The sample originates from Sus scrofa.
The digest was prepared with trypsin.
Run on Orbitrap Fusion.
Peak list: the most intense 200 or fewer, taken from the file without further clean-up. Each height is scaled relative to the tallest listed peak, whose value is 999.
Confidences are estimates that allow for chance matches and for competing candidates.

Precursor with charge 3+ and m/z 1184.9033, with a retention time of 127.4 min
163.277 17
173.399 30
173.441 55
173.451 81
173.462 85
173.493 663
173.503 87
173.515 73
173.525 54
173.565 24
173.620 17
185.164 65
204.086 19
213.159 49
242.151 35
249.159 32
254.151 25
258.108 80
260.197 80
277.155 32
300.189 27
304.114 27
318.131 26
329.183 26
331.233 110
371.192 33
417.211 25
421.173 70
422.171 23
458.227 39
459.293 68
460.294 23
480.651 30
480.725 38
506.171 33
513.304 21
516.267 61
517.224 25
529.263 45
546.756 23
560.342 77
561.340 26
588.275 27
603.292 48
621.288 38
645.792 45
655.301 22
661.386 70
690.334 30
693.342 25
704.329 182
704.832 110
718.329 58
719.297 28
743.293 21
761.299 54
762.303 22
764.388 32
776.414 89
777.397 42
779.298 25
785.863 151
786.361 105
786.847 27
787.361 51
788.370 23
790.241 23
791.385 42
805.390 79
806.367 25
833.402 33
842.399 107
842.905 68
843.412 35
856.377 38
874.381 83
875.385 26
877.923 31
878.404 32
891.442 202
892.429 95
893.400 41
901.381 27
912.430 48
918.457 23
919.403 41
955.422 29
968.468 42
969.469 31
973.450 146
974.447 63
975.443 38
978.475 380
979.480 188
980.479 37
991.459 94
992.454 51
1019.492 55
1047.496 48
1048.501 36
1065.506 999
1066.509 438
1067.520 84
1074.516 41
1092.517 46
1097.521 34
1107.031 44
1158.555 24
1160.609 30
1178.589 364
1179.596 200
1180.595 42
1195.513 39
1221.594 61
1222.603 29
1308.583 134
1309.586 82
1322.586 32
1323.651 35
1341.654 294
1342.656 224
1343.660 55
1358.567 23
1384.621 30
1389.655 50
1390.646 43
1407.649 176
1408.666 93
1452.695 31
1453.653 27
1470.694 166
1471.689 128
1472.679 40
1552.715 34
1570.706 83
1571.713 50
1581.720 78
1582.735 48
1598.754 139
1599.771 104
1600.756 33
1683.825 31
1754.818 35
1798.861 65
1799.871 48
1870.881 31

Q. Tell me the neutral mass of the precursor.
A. The calculation (m/z − 1.00728) × 3 returns 3551.688 Da.

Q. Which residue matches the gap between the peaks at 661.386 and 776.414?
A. The step is 115.028; aspartate (D) has residue mass 115.027 and matches it.

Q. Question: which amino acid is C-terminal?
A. K (lysine).

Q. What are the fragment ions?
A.
m/z 185.164: a2
m/z 213.159: b2
m/z 242.151: internal-LQ
m/z 249.159: internal-YL-CO
m/z 258.108: internal-QE
m/z 260.197: y2
m/z 277.155: internal-YL
m/z 300.189: b3
m/z 304.114: internal-SDT
m/z 318.131: internal-TTD
m/z 329.183: internal-SLQ
m/z 331.233: y3
m/z 371.192: internal-LQE
m/z 421.173: internal-QEY
m/z 458.227: internal-SLQE
m/z 459.293: y4
m/z 460.294: y4 iso1
m/z 516.267: b5
m/z 560.342: y5
m/z 603.292: b6
m/z 661.386: y6
m/z 690.334: a7
m/z 718.329: b7
m/z 776.414: y7
m/z 874.381: b9-H2O
m/z 875.385: b9-H2O iso1
m/z 891.442: y8
m/z 973.450: b10-H2O
m/z 974.447: b10-H2O iso1
m/z 975.443: b10-H2O iso2
m/z 978.475: y9
m/z 979.480: y9 iso1
m/z 980.479: y9 iso2
m/z 991.459: b10
m/z 992.454: b10 iso1
m/z 1047.496: y10-H2O
m/z 1048.501: y10-H2O iso1
m/z 1065.506: y10
m/z 1066.509: y10 iso1
m/z 1067.520: y10 iso2
m/z 1092.517: b11
m/z 1178.589: y11
m/z 1179.596: y11 iso1
m/z 1180.595: y11 iso2
m/z 1308.583: b13
m/z 1309.586: b13 iso1
m/z 1323.651: y12-H2O
m/z 1341.654: y12
m/z 1342.656: y12 iso1
m/z 1343.660: y12 iso2
m/z 1407.649: b14
m/z 1452.695: y13-H2O
m/z 1453.653: y13-NH3
m/z 1470.694: y13
m/z 1471.689: y13 iso1
m/z 1552.715: b15-H2O
m/z 1570.706: b15
m/z 1571.713: b15 iso1
m/z 1581.720: y14-NH3
m/z 1582.735: y14-NH3 iso1
m/z 1598.754: y14
m/z 1599.771: y14 iso1
m/z 1754.818: b17
m/z 1798.861: y16
m/z 1799.871: y16 iso1

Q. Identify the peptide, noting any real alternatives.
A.
1) VISDTSDSSVTTDVYLASLQEYISSDDTTQAIK, probability 0.99

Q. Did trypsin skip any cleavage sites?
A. No, none.

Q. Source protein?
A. Uncharacterized protein (A0A8D1RSX7), residues 28 to 60 (not unique: other genes encoding it, 4).

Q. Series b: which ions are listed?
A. b2, b3, b5, b6, b7, b10, b11, b13, b14, b15 and b17.

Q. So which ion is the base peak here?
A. m/z 1065.506, ion y10, the last 10 residues (SSDDTTQAIK), charge 1+.